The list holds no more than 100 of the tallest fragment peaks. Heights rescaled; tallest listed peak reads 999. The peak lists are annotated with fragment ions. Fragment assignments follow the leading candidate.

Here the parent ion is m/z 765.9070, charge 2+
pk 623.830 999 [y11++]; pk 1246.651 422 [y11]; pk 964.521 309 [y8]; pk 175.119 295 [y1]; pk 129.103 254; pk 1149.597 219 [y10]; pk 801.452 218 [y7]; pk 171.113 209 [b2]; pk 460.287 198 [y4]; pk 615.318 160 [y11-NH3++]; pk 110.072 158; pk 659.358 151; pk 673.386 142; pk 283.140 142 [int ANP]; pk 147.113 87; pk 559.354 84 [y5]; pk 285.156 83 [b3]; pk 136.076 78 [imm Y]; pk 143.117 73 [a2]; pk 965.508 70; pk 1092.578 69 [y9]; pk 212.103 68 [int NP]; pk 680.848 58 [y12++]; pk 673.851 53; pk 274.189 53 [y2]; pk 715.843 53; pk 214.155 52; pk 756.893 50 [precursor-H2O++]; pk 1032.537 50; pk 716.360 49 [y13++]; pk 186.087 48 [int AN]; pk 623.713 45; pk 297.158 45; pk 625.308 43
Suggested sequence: VANPGQYQNVSVVR
Confidence: 99%
Alternative assignments: -
Monoisotopic mass: 1529.7950 Da
Mass error: +2.9 ppm
Share of listed intensity explained: 76%
Backbone bonds with an ion: 11 of 13
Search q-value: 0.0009
Measured neutral mass: 1529.799 Da
Stretches of unproven order: Q8-N9, S11-V12

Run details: Enzymatic digestion was performed using trypsin. Acquisition was done on Q Exactive HF.